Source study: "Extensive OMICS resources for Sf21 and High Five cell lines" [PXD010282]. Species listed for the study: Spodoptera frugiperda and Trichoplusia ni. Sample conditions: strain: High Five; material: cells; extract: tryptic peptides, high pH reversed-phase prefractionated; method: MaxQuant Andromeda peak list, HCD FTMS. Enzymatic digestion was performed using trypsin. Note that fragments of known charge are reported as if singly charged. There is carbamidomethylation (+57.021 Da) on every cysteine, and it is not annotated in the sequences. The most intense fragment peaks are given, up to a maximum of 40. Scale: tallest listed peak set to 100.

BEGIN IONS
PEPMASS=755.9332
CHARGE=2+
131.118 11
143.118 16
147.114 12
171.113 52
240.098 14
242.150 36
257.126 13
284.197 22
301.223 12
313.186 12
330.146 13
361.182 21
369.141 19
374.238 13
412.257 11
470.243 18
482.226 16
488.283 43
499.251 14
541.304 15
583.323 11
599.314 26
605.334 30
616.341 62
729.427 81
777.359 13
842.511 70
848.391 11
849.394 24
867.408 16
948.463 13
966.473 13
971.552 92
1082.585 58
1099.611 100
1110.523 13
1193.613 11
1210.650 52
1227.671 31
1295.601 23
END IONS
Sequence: VALQQEIIQNNIK (confidence 99%)
Elemental formula: C66H115N19O21; Theoretical neutral mass: 1509.8515 Da; Matched intensity: 76%; Organism: Trichoplusia ni; Observed mass: 1509.852 Da
Assignments: a2 at 143.118, y1 at 147.114, b2 at 171.113, int LQ at 242.150, int QQ at 257.126, b3 at 284.197, int ALQ at 313.186, y3 at 374.238, b4 at 412.257, y4 at 488.283, int LQQE at 499.251, y9-H2O(2+) at 541.304, y5-NH3 at 599.314, y10-H2O(2+) at 605.334, y5 at 616.341, y6 at 729.427, y7 at 842.511, y8 at 971.552, y9-NH3 at 1082.585, y9 at 1099.611, y10-NH3 at 1210.650, y10 at 1227.671